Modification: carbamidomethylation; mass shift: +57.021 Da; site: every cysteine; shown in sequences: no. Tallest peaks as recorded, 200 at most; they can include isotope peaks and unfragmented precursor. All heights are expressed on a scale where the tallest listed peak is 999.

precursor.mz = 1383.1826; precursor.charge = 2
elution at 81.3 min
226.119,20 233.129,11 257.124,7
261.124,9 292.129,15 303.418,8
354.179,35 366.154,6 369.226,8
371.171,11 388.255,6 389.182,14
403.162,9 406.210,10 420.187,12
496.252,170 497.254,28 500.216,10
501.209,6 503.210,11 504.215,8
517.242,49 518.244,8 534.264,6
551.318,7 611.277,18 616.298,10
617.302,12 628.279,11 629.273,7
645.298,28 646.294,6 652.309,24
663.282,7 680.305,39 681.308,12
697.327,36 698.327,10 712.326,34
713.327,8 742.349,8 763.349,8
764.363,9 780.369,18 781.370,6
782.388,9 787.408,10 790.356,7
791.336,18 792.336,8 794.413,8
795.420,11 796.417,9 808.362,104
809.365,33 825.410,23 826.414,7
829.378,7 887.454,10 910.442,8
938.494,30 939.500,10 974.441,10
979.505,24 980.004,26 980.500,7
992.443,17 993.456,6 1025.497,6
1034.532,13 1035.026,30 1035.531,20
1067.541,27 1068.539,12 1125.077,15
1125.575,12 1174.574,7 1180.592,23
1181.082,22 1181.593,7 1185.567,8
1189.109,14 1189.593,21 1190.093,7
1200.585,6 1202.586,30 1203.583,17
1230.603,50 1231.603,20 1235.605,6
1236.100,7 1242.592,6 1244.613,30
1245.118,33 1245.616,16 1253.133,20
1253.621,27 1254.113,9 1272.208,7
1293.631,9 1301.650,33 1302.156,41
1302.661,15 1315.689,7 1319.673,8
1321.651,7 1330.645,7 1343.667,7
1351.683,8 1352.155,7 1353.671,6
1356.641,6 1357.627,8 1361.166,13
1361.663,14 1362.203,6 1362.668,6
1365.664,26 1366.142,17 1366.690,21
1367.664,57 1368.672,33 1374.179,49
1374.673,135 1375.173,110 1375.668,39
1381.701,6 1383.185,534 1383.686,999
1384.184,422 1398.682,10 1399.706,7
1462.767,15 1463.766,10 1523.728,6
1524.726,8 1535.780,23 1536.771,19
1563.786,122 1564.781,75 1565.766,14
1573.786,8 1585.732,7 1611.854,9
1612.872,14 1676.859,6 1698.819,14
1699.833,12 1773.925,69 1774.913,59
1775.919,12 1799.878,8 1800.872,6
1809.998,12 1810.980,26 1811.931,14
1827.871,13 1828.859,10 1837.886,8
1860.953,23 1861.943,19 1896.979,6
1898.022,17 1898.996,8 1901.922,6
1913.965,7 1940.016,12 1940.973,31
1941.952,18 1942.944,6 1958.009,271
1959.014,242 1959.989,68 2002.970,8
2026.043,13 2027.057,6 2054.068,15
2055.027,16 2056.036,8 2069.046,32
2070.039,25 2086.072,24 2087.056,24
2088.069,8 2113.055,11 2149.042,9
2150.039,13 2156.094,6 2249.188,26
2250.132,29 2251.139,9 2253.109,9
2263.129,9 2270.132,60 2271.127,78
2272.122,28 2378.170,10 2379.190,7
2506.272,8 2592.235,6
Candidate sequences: {"YPQQYQPSPLPVHYELLTDGYTR": "secure, 99%"}
Mods: none | Explained intensity: 81% | Protein: Putative RNA-binding protein 15B (RBM15B, Q8NDT2) | Protein's organism: Homo sapiens | Neutral mass: 2764.351 Da
Labelled peaks: y4+ = 496.252; y5+ = 611.277; y6+ = 712.326; y7+ = 825.410; y8+ = 938.494; y9+ = 1067.541; y10+ = 1230.603; y11+ = 1367.664; y13+ = 1563.786; y13++ = 782.388; y14+ = 1676.859; y15+ = 1773.925; y15++ = 887.454; y16+ = 1860.953; y17+ = 1958.009; y17++ = 979.505; y18+ = 2086.072; y19++ = 1125.077; y20++ = 1189.109; y21++ = 1253.133; y22++ = 1301.650; b2+ = 261.124; b3+ = 389.182; b4+ = 517.242; b5+ = 680.305; b6+ = 808.362; b8+ = 992.443; b10+ = 1202.586; b13+ = 1535.780; b14+ = 1698.819; b15+ = 1827.871; b16+ = 1940.973; b17+ = 2054.068; b19+ = 2270.132; y17-H2O+ = 1940.016; y18-NH3+ = 2069.046; y18-H2O++ = 1034.532; y18-NH3++ = 1035.026; y20-NH3++ = 1180.592; y21-NH3++ = 1244.613; b3-H2O+ = 371.171; b4-NH3+ = 500.216; b5-NH3+ = 663.282; b6-H2O+ = 790.356; b6-NH3+ = 791.336; b8-H2O+ = 974.441; b10-NH3+ = 1185.567; b19-NH3+ = 2253.109; a2+ = 233.129; a5+ = 652.309; a6+ = 780.369; a15+ = 1799.878; a17+ = 2026.043; precursor-H2O++ = 1374.179; precursor-NH3++ = 1374.673; precursor++ = 1383.185; int(PQ) = 226.119; int(QQ) = 257.124; int(QY) = 292.129; int(PQQ) = 354.179; int(QQY) = 420.187; int(PVHY) = 497.254; int(PQQYQ) = 645.298; int(PQQYQP) = 742.349; b4+ iso1 = 518.244; b5+ iso1 = 681.308; y6+ iso1 = 713.327; a6+ iso1 = 781.370; b6-NH3+ iso1 = 792.336; b6+ iso1 = 809.365; y7+ iso1 = 826.414; y8+ iso1 = 939.500; y17++ iso1 = 980.004; y17++ iso2 = 980.500; y18-NH3++ iso1 = 1035.531; y9+ iso1 = 1068.539; y19++ iso1 = 1125.575; b10+ iso1 = 1203.583; y10+ iso1 = 1231.603; y21-NH3++ iso1 = 1245.118; y21-NH3++ iso2 = 1245.616; y22++ iso1 = 1302.156; y22++ iso2 = 1302.661; y11+ iso1 = 1368.672; precursor-NH3++ iso1 = 1375.173; precursor-NH3++ iso2 = 1375.668; precursor++ iso1 = 1383.686; precursor++ iso2 = 1384.184; b13+ iso1 = 1536.771; y13+ iso1 = 1564.781; b14+ iso1 = 1699.833; a15+ iso1 = 1800.872; b15+ iso1 = 1828.859; y16+ iso1 = 1861.943; y17+ iso1 = 1959.014; a17+ iso1 = 2027.057; y18-NH3+ iso1 = 2070.039; b19+ iso1 = 2271.127; b19+ iso2 = 2272.122

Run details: The analysed material came from Homo sapiens. Recorded for this sample: material: cells; extract: anti-Flag immunoprecipitation. Proteolysis was carried out with trypsin. The mass spectrometer used was Q Exactive HF, with HCD as the fragmentation method.